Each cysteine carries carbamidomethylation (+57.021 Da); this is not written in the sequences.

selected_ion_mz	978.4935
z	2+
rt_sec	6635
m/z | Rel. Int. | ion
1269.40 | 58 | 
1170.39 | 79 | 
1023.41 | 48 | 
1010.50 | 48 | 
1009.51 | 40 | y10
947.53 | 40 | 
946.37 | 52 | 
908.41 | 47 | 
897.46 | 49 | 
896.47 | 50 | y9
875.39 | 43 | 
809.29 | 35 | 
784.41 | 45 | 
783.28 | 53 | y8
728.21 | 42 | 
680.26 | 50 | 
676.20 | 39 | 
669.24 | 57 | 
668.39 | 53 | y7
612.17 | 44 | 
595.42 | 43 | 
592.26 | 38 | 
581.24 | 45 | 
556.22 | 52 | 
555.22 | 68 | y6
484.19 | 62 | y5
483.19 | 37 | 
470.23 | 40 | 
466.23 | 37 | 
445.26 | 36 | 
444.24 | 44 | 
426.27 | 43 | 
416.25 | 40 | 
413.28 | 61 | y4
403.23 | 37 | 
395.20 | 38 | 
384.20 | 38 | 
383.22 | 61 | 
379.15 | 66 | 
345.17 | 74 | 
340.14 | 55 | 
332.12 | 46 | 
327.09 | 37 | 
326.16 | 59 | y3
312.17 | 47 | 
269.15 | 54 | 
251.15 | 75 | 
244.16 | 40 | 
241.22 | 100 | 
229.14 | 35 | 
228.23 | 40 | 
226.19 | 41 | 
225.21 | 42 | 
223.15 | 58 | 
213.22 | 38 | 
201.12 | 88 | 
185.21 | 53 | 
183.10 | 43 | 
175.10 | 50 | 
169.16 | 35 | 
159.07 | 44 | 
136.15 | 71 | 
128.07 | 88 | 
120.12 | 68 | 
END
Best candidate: (carb)-LLNSEEM(ox)ALLDIAASHVA
Reliability: 35%
Runners-up: none
Precursor neutral mass: 1954.972 Da

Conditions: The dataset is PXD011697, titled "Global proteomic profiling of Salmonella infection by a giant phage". The sample is from Salmonella phage SPN3US. Conditions of this sample: material: cells; medium: M9CA medium with glucose. Digestion protease: trypsin. The data come from Orbitrap Fusion Lumos. Low-resolution MS/MS; allow 0.5 m/z on fragment masses.